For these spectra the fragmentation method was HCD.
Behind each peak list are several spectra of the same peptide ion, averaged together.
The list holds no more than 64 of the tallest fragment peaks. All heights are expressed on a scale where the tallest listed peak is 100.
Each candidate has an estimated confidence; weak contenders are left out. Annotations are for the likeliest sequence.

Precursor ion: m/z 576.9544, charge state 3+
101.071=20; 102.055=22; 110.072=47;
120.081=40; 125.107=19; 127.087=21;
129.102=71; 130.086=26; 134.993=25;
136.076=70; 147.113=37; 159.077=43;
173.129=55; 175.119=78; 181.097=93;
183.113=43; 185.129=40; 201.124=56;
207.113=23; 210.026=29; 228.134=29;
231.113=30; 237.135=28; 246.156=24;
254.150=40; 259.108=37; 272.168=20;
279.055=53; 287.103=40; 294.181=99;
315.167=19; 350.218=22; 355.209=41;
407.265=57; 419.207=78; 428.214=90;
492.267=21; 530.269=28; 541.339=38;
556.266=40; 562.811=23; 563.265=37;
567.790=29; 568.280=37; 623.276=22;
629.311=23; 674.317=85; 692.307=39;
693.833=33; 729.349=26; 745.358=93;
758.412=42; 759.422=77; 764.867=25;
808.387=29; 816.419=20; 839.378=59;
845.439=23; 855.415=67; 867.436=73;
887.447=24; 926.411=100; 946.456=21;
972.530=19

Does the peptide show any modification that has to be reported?
Yep: oxidation on M14.

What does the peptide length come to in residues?
A total of 15 residues.

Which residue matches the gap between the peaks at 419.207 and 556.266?
The gap comes to 137.059. The residue that fits is histidine (H), residue mass 137.059.

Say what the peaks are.
y1 +R (175.119), y3 +PM(ox) (419.207), y4 +H (556.266), y6 +FL (816.419), y10++ (629.311), y11++ +E (693.833), y12++ +A (729.349), y13++ +A (764.867), y14++ +S (808.387), b2 +LS (201.124), y3-CH4SO (355.209), y4-CH4SO (492.267), b2-H2O (183.113), b3-H2O (254.150), a2 (173.129), immonium Q (101.071), immonium E (102.055), immonium H (110.072), immonium F (120.081)

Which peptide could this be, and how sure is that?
{"LSAAENQQAFLHPM(ox)R": "confident, 99%"}

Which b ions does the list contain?
b2.

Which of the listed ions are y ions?
y1, y3, y4, y6, y10, y11, y12, y13 and y14.

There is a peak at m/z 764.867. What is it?
m/z 764.867: y13++, the last 13 residues (AAENQQAFLHPMR), charge 2+.